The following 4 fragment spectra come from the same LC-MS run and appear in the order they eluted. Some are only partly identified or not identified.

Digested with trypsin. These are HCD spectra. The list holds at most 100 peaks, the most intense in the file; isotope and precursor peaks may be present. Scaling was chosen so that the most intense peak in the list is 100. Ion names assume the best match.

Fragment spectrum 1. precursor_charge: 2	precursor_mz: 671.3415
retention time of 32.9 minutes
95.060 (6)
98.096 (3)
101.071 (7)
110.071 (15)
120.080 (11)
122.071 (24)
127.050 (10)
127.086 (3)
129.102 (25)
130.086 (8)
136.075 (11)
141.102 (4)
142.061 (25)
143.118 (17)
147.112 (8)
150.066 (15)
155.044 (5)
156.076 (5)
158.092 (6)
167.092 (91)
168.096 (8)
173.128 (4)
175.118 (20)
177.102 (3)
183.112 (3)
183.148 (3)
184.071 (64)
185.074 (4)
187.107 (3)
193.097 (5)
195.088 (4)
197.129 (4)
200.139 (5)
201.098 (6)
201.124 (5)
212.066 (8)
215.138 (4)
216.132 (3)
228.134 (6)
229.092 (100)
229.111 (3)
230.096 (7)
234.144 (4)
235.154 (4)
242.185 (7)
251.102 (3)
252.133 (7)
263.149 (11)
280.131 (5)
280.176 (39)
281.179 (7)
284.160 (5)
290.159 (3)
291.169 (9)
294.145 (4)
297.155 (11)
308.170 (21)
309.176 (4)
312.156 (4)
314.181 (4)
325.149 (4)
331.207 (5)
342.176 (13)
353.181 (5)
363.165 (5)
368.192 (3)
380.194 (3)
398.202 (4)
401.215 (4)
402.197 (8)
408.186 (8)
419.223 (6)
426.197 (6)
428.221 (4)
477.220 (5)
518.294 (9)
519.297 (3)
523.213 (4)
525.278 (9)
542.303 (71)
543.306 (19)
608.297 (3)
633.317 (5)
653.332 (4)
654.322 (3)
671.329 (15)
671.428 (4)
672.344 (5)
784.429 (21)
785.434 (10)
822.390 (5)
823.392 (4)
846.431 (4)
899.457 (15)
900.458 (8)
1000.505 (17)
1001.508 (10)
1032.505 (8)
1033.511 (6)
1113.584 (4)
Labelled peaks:
  175.118 y1
  331.207 y3
  542.303 y5
  784.429 y7
  899.457 y8
  1000.505 y9
  1113.584 y10
  229.092 b2
  342.176 b3
  158.092 y1-NH3
  428.221 y4-NH3
  525.278 y5-NH3
  654.322 y6-NH3
  212.066 b2-NH3
  325.149 b3-NH3
  426.197 b4-NH3
  201.098 a2
  314.181 a3
  368.192 PNGV internal
  230.096 b2 iso1
  543.306 y5 iso1
  785.434 y7 iso1
  900.458 y8 iso1
  1001.508 y9 iso1
ID: [+57.0215]-GNLTDLEPNGVR
Probability correct: 65%

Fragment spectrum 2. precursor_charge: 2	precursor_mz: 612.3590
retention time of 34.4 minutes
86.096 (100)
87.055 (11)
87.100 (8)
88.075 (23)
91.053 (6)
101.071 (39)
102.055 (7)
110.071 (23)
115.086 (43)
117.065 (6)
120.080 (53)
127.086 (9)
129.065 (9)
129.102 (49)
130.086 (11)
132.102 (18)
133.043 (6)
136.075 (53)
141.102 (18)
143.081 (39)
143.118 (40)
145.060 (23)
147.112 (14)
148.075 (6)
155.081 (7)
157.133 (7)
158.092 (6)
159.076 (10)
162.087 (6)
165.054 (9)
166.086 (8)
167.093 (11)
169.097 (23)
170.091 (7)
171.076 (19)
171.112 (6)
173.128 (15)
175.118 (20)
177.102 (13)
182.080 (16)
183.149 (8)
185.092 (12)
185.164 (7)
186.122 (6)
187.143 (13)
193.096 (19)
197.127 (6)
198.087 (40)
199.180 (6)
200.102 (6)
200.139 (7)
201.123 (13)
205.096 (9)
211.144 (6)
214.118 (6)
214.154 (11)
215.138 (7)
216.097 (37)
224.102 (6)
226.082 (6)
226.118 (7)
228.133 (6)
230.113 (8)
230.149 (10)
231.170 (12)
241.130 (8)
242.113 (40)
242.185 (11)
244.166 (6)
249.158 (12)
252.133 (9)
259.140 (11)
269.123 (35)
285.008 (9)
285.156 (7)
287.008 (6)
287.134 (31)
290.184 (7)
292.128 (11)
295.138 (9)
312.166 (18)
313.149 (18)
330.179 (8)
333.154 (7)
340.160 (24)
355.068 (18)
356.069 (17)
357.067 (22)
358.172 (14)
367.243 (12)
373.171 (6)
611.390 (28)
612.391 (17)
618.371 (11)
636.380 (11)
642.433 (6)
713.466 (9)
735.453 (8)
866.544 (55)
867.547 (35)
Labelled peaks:
  132.102 y1
  231.170 y2
  866.544 y8
  143.081 b2
  230.113 b3
  287.134 b4
  358.172 b5
  269.123 b4-H2O
  340.160 b5-H2O
  115.086 a2
  259.140 a4
  330.179 a5
  198.087 ASG-H2O internal
  216.097 ASG internal
  226.118 GAP internal
  313.149 SGAP internal
  367.243 PLR internal
  636.380 PLRPAT internal
  86.096 immonium L/I
  87.100 immonium L/I iso1
  867.547 y8 iso1
ID: AASGAPLRPATVL
Probability correct: 99%
Chemical formula: C54H94N16O16

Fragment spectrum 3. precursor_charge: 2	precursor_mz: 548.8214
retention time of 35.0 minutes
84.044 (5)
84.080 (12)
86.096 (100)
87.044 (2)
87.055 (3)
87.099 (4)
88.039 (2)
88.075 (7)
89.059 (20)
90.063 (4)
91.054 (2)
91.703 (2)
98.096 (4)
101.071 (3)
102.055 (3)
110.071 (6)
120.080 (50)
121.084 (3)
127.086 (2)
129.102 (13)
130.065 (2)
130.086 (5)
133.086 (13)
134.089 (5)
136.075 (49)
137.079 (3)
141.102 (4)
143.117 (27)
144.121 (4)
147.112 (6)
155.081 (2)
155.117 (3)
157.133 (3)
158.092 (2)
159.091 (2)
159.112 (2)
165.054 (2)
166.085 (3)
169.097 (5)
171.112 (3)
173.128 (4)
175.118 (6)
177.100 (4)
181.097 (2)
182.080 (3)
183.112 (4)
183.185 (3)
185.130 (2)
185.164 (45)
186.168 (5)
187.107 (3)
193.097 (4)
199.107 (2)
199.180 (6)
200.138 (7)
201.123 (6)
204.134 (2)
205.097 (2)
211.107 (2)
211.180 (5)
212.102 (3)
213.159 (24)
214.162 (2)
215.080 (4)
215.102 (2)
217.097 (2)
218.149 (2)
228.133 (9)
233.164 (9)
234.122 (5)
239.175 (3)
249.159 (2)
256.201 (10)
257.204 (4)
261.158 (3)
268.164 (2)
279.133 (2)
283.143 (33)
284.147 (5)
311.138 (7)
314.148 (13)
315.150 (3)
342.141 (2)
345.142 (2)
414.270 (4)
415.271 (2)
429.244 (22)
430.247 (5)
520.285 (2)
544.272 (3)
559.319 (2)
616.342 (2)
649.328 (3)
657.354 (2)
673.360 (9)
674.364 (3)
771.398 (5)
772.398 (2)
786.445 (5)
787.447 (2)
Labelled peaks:
  147.112 y1
  218.149 y2
  429.244 y4
  544.272 y5
  657.354 y6
  771.398 y7
  213.159 b2
  129.102 y1-H2O
  130.086 y1-NH3
  200.138 y2-H2O
  201.123 y2-NH3
  185.164 a2
  84.080 immonium K-NH3
  86.096 immonium L/I
  87.055 immonium N
  88.039 immonium D
  87.099 immonium L/I iso1
  186.168 a2 iso1
  214.162 b2 iso1
  430.247 y4 iso1
  772.398 y7 iso1
ID: VLINIDPNAK
Probability correct: 95%
Chemical formula: C49H85N13O15

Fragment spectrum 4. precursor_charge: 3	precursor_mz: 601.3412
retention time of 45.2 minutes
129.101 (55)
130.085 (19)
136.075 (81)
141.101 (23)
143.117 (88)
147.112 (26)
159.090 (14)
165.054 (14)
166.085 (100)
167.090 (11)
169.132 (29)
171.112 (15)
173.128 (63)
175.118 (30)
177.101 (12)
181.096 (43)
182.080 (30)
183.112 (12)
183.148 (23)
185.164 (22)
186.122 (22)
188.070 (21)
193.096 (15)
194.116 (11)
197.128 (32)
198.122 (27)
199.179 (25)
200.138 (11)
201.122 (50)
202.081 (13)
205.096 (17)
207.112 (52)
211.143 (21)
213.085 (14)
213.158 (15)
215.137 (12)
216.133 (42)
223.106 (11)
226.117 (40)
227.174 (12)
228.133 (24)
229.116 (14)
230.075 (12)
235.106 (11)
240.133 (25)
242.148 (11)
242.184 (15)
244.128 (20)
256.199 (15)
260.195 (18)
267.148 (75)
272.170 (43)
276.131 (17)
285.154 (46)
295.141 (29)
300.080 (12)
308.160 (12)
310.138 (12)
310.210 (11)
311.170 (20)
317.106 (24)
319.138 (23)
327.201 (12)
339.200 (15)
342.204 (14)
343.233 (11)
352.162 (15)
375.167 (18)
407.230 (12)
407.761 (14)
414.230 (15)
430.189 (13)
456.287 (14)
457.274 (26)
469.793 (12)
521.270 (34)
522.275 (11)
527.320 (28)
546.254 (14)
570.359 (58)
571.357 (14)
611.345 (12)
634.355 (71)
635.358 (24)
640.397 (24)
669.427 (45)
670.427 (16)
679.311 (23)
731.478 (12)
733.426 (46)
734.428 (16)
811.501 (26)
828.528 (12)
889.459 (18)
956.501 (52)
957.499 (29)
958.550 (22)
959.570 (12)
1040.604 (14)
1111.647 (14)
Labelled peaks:
  147.112 y1
  260.195 y2
  407.230 y3
  521.270 y4
  634.355 y5
  733.426 y6
  186.122 b1
  414.230 b3
  527.320 b4
  640.397 b5
  956.501 b8
  129.101 y1-H2O
  130.085 y1-NH3
  242.184 y2-H2O
  343.233 y3-CH4SO
  457.274 y4-CH4SO
  570.359 y5-CH4SO
  669.427 y6-CH4SO
  141.101 b2-H2O^2
  522.275 y4 iso1
  571.357 y5-CH4SO iso1
  635.358 y5 iso1
  670.427 y6-CH4SO iso1
  734.428 y6 iso1
  957.499 b8 iso1
ID: [+57.0215]-KLDILSNDLVINM[+15.9949]LK
Probability correct: 55%
Runners-up: KLD[+57.0215]ILSNDLVINM[+15.9949]LK (confidence 10%); K[+57.0215]LDILSNDLVINM[+15.9949]LK (confidence 5%)
The doubt is over which residue is modified.